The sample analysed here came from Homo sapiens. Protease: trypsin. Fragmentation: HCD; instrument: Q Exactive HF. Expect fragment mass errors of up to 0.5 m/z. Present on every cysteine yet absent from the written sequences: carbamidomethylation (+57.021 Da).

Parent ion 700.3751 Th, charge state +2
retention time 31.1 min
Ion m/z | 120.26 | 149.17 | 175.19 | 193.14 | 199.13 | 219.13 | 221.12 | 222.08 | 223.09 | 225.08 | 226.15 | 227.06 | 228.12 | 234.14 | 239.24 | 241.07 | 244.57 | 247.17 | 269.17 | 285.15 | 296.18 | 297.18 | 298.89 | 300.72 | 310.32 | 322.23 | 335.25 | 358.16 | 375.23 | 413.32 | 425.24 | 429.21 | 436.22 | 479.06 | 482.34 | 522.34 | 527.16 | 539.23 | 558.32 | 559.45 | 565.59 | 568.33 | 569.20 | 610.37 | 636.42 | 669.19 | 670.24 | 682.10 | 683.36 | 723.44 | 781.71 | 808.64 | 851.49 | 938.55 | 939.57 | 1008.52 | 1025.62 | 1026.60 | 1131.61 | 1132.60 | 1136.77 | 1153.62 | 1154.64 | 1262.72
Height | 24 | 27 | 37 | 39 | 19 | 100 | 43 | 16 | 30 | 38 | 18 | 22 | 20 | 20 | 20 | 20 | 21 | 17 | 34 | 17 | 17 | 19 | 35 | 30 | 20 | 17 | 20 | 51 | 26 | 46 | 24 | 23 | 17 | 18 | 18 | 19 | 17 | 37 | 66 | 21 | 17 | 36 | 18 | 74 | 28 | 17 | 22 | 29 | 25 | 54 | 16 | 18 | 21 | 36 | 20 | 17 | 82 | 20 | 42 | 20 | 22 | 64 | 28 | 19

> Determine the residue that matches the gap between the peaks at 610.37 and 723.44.
The gap equals 113.07 and corresponds to leucine or isoleucine (L/I), which has a residue mass of 113.08.

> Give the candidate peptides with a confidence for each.
FVQSSQLANHIR 99%

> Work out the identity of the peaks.
219.13  a2
1025.62  y9
610.37  y5
1153.62  y10
723.44  y6
358.16  b3-17
539.23  y4
175.19  y1
938.55  y8
1154.64  y10 M+1
375.23  b3
425.24  y3
851.49  y7
1026.60  y9 M+1
939.57  y8 M+1
522.34  y4-17
1008.52  y9-17
247.17  b2

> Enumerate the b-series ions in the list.
b2 and b3.

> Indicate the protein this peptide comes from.
Zinc finger and BTB domain-containing protein 17 (ZBTB17, Q13105), residues 567 to 578.

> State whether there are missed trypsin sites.
Missed sites: 0.

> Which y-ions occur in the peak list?
y1, y3, y4, y5, y6, y7, y8, y9 and y10.